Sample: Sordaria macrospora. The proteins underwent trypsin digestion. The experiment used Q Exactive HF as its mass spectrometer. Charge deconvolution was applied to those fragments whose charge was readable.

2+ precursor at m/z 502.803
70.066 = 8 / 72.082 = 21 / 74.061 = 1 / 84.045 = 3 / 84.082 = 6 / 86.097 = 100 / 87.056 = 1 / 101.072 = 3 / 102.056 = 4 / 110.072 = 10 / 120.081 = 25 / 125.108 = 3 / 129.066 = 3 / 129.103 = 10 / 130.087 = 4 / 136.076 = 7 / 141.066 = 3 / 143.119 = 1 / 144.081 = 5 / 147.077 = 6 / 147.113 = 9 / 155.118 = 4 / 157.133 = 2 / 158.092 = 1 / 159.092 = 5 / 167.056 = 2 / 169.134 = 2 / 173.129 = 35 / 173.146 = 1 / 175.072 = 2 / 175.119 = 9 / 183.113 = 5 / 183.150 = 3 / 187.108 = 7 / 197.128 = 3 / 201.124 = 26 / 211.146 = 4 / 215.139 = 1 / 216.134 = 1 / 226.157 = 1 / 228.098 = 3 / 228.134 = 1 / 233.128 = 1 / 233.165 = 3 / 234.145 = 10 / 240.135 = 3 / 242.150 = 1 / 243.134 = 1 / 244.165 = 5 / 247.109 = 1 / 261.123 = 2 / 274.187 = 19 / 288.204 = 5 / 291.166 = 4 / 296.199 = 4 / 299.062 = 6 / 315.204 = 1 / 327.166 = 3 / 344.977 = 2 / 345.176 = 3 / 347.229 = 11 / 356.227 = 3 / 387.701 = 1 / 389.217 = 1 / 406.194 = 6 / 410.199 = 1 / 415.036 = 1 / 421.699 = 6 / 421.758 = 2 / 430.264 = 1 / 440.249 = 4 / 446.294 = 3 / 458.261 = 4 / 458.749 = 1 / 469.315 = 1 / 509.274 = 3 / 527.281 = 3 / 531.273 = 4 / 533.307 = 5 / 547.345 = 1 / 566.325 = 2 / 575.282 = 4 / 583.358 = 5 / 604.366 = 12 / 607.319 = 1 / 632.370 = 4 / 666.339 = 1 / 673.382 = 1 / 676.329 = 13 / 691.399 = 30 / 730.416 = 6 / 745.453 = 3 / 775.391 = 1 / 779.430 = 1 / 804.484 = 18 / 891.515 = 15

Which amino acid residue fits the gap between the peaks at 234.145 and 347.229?
The residue mass of leucine or isoleucine (L/I) is 113.084, which matches the gap of 113.084.

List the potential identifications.
LSLSGTVLSK (99%)

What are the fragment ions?
72.08 V immonium | 74.06 T immonium | 84.08 K-NH3 immonium | 86.10 L/I immonium | 129.10 y1-H2O | 130.09 y1-NH3 | 147.11 y1 | 173.13 a2 | 183.11 b2-H2O | 201.12 b2 | 216.13 y2-H2O | 234.15 y2 | 296.20 b3-H2O | 345.18 int(SLSG) | 347.23 y3 | 430.26 a5 | 440.25 b5-H2O | 446.29 y4 | 458.26 b5 | 547.35 y5 | 604.37 y6 | 673.38 y7-H2O | 691.40 y7 | 804.48 y8 | 891.52 y9